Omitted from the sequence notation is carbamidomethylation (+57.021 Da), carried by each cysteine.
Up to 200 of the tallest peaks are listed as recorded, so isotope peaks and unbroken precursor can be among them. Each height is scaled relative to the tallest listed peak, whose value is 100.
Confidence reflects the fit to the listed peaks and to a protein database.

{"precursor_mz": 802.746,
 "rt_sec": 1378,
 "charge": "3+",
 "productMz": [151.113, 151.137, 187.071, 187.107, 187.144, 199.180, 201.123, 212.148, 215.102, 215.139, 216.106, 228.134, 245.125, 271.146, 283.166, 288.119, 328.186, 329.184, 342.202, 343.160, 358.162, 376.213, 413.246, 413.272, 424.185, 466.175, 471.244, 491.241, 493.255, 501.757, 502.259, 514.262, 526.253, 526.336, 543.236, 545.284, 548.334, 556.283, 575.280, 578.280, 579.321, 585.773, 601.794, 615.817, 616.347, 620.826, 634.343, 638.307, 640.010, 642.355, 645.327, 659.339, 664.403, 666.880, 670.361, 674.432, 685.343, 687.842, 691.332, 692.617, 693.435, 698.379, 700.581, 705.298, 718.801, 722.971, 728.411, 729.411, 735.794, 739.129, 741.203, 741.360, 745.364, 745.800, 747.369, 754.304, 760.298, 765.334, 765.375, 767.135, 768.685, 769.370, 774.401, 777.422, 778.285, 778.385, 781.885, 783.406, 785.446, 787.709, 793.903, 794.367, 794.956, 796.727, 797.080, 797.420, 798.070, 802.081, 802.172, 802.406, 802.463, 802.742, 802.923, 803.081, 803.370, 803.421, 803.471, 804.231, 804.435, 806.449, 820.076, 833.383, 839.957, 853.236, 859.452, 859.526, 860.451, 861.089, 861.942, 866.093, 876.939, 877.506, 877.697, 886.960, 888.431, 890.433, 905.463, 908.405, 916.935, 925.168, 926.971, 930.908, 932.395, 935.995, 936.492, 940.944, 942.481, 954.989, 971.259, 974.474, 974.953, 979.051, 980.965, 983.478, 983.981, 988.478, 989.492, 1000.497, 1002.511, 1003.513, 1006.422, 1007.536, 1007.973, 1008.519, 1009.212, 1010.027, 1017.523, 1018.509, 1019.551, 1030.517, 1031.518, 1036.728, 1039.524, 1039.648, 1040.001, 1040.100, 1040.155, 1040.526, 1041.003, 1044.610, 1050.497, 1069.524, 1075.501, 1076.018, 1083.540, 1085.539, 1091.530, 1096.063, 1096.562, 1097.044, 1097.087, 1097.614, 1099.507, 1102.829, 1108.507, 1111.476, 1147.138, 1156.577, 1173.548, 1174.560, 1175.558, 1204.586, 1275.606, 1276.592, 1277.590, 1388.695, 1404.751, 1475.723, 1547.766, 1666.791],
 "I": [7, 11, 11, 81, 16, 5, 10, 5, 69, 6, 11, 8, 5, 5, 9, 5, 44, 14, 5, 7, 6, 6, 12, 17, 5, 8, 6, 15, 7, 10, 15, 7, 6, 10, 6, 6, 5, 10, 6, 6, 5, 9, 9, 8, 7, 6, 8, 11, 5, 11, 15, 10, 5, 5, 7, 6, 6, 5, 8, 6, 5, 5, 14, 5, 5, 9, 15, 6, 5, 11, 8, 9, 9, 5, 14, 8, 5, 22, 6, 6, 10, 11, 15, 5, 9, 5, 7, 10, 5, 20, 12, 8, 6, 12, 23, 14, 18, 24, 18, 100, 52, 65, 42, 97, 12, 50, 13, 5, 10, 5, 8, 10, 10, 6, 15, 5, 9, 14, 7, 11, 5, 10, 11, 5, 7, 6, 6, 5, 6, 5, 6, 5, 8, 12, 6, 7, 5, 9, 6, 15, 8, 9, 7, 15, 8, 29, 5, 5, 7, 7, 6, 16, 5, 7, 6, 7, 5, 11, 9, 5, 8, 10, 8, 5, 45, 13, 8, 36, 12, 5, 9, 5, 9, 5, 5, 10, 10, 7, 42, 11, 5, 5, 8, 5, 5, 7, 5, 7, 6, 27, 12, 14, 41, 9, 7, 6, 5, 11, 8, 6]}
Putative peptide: DVNINIIDTPGHVDFTIEVER(+10.01) - speculative
Precursor neutral mass: 2405.216 Da
Labelled peaks:
803.081 precursor+++ 13C
187.107 a2+
215.102 b2+
802.742 precursor+++
803.421 precursor+++ 13C2
328.186 y5++
1096.562 y19++
988.478 b18-H2O++
797.080 precursor-NH3+++
645.327 b12++
797.420 precursor-NH3+++ 13C
1018.509 y8+
216.106 b2+ 13C
358.162 internal EVE
471.244 internal IEVE
1000.497 y8-H2O+
342.202 internal IID

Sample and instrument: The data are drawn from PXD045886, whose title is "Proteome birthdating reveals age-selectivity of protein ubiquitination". The sample is from Homo sapiens. Conditions of this sample: treatment: vehicle (DMSO). Proteolytic enzyme: trypsin. Fragmentation by HCD; spectra measured on Orbitrap Fusion Lumos.